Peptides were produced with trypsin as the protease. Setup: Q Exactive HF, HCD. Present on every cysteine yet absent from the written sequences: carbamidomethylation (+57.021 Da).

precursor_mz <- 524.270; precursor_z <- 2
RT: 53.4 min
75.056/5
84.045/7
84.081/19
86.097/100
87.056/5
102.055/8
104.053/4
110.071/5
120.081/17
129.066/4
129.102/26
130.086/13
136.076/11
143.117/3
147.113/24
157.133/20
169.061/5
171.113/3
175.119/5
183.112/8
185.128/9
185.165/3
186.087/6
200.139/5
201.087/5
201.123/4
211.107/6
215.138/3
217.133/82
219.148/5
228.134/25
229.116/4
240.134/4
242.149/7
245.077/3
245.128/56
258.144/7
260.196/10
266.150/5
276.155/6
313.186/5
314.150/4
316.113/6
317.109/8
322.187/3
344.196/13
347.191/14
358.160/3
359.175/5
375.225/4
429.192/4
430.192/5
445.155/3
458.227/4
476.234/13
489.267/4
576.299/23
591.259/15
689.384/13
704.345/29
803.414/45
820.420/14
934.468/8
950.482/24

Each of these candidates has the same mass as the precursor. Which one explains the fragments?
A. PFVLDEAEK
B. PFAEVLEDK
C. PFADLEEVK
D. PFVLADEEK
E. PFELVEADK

PFVLDEAEK, candidate A. The b and y ions that match come to 10 for A, 4 for B, 5 for C, 8 for D and 4 for E.

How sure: 99%
Peak labels: imm. E-H2O at 84.045 | imm. K-NH3 at 84.081 | imm. L/I at 86.097 | imm. E at 102.055 | imm. F at 120.081 | y1-H2O at 129.102 | y1-NH3 at 130.086 | y1 at 147.113 | int EA at 201.087 | int LD-CO at 201.123 | a2 at 217.133 | int LD at 229.116 | int DE at 245.077 | b2 at 245.128 | y2-H2O at 258.144 | y2 at 276.155 | int DEA at 316.113 | b3 at 344.196 | y3 at 347.191 | int LDE at 358.160 | int DEAE at 445.155 | y4-H2O at 458.227 | y4 at 476.234 | y5 at 591.259 | y6 at 704.345 | y7 at 803.414 | y8 at 950.482